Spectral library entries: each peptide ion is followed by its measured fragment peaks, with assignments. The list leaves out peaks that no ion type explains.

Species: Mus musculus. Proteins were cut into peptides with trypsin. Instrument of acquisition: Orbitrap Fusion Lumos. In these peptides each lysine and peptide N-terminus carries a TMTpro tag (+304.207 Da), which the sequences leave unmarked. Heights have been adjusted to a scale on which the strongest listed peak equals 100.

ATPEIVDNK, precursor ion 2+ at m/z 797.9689
    199.107 [4] int. TP
    227.102 [12] int. PE
    305.214 [52] whole tag
    328.150 [6] int. TPE
    340.186 [12] int. PEI
    348.257 [25] a1
    376.251 [99] b1
    433.309 [4] y1-H2O
    441.234 [4] int. TPEI
    449.304 [16] a2
    451.320 [53] y1
    459.288 [9] b2-H2O
    477.299 [100] b2
    548.337 [7] y2-NH3
    554.282 [6] int. PEIVD
    565.363 [79] y2
    675.399 [9] a4
    680.389 [49] y3
    703.394 [45] b4
    779.457 [37] y4
    816.478 [36] b5
    892.541 [17] y5
    915.547 [23] b6
    1021.583 [4] y6
    1030.573 [29] b7
    1100.622 [3] y7-H2O
    1118.637 [54] y7
    1144.617 [8] b8
    1219.681 [16] y8
Confidence: 0.99

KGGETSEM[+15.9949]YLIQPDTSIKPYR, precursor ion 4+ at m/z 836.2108
    136.075 [14] immonium Y
    175.119 [15] y1
    305.214 [16] whole tag
    435.235 [15] y3
    730.477 [7] int. SIKP
    917.499 [5] b11++
    946.551 [7] int. PDTSIK
    980.605 [11] b4
    1081.650 [6] b5
    1168.697 [47] b6
    1283.725 [5] y8
    1297.726 [33] b7
    1380.775 [100] y9
    1444.757 [30] b8
    1491.809 [11] y10-NH3
    1508.835 [21] y10
    1543.821 [24] b9-CH4SO
    1607.827 [24] b9
    1621.929 [14] y11
    1656.908 [12] b10-CH4SO
    1720.907 [13] b10
Confidence: 0.99

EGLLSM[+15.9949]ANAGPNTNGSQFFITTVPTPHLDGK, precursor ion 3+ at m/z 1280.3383
    235.119 [22] int. PH
    305.214 [13] whole tag
    434.257 [11] b1
    437.260 [12] y5++
    485.785 [13] y6++
    491.276 [12] b2
    508.341 [59] y2
    584.838 [14] y8++
    604.362 [47] b3
    623.367 [46] y3
    717.446 [47] b4
    736.451 [39] y4
    786.461 [11] b5-H2O
    804.478 [24] b5
    873.510 [14] y5
    887.518 [15] b6-CH4SO
    951.509 [14] b6
    970.562 [90] y6
    1022.548 [17] b7
    1072.596 [21] b8-CH4SO
    1136.594 [24] b8
    1143.637 [19] b9-CH4SO
    1168.662 [100] y8
    1200.657 [19] b10-CH4SO
    1207.628 [30] b9
    1264.652 [35] b10
Confidence: 0.99

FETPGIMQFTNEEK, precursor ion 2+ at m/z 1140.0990
    305.213 [33] whole tag
    424.289 [21] a1
    451.319 [57] y1
    452.283 [62] b1
    553.328 [17] a2
    580.364 [27] y2
    581.325 [100] b2
    654.380 [25] a3
    664.359 [14] b3-H2O
    674.330 [13] int. PGIMQF
    682.373 [85] b3
    709.404 [23] y3
    823.448 [19] y4
    836.446 [40] b5
    924.496 [30] y5
    949.532 [39] b6
    1071.561 [25] y6
    1080.570 [23] b7
    1208.626 [28] b8
    1330.660 [22] y8
    1597.828 [37] y11
Confidence: 0.99